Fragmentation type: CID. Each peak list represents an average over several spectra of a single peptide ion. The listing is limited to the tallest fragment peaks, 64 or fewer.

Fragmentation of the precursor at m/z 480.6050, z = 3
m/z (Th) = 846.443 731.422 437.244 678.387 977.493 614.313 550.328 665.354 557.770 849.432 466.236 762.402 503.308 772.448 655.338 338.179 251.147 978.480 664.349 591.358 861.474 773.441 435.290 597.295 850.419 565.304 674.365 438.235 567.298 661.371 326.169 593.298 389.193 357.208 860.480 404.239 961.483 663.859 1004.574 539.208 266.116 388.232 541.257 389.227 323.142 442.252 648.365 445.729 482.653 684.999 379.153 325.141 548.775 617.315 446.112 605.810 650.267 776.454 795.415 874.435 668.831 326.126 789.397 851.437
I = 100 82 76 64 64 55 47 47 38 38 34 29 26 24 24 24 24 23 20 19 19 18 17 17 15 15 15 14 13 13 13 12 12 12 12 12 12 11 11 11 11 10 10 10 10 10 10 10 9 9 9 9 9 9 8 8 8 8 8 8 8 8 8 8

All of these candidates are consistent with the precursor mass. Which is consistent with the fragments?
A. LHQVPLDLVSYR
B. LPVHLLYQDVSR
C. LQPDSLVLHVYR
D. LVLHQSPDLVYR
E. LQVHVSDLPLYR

Candidate D.

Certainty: confident
Ions assigned:
338.179 y2 +YR
437.244 y3 +V
550.328 y4 +L
665.354 y5 +D
762.402 y6 +P
849.432 y7 +S
977.493 y8 +Q
557.770 y9 2+ +H
614.313 y10 2+ +L
663.859 y11 2+ +V
591.358 b5
678.387 b6 +S
388.232 b7 2+ +P
445.729 b8 2+ +D
548.775 y9-H2O 2+
605.810 y10-NH3 2+
655.338 y11-NH3 2+
661.371 b6-NH3
251.147 int. LH
326.169 int. PDL
466.236 int. LHQS